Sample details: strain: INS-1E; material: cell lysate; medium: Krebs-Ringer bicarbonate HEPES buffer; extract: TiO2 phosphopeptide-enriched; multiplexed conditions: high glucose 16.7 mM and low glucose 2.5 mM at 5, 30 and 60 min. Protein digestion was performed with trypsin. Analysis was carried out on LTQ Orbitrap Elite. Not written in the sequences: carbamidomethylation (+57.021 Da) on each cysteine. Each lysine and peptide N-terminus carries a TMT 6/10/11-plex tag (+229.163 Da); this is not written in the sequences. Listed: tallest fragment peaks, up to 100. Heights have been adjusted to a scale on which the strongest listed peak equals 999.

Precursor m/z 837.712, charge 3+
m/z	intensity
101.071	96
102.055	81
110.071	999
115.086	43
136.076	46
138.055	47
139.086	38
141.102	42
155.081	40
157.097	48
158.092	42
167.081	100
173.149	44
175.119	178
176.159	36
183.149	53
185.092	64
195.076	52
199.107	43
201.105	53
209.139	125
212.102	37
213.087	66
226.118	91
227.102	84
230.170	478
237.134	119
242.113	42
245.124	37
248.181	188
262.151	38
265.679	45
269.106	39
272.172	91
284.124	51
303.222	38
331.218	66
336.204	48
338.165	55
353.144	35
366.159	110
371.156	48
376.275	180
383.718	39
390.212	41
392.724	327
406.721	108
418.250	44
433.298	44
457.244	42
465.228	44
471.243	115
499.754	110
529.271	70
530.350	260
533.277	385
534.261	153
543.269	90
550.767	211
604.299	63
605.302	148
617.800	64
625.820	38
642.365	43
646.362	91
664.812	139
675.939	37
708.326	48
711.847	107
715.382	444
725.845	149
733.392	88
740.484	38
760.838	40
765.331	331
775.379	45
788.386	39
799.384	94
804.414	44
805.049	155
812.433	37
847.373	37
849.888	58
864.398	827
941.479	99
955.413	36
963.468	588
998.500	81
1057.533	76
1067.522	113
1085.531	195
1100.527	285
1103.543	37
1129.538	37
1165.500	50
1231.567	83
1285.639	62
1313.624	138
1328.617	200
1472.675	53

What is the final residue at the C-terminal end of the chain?
R = arginine.

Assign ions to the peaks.
175.119 is y(1), 262.151 is y(2), 390.212 is y(3), 605.302 is y(5), 765.331 is y(6), 864.398 is y(7), 963.468 is y(8), 1100.527 is y(9), 550.767 is y(9)^2+, 1231.567 is y(10), 1328.617 is y(11), 664.812 is y(11)^2+, 708.326 is y(12)^2+, 1472.675 is y(13), 849.888 is y(15)^2+, 331.218 is b(1), 418.250 is b(2), 533.277 is b(3), 646.362 is b(4), 158.092 is y(1)-NH3, 245.124 is y(2)-NH3, 847.373 is y(7)-NH3, 715.382 is b(5)-H3PO4, 812.433 is b(6)-H3PO4, 941.479 is b(7)-H3PO4, 998.500 is b(8)-H3PO4, 1085.531 is b(9)-H3PO4, 1165.500 is b(9)-H2O, 1313.624 is b(11)-H3PO4, 725.845 is b(12)-H3PO4^2+, 775.379 is b(13)-H3PO4^2+, 303.222 is a(1), 805.049 is precursor-H3PO4^3+, 157.097 is internal SP-CO, 167.081 is internal SP-H2O, 185.092 is internal SP, 199.107 is internal PE-CO, 209.139 is internal HV-CO, 227.102 is internal PE, 237.134 is internal HV, 242.113 is internal GSP, 269.106 is internal MH, 284.124 is internal PEG, 336.204 is internal HVV, 366.159 is internal PMH, 371.156 is internal PEGS, 465.228 is internal PMHV, 101.071 is immonium Q, 102.055 is immonium E, 110.071 is immonium H, 230.170 is cleaved tag

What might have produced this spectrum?
- TSDLS(+79.97)PEGSPMHVVCSQQSR (confidence 99%)

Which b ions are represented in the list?
b1, b2, b3 and b4.

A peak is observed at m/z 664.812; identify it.
Identity of m/z 664.812: y(11)^2+ - the last 11 residues (PMHVVCSQQSR), charge 2+.

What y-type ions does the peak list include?
y1, y2, y3, y5, y6, y7, y8, y9, y10, y11, y12, y13 and y15.

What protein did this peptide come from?
Similar to ezrin-binding partner PACE-1 (Predicted), isoform CRA_a (Scyl3, A6IDC6), residues 431 to 450.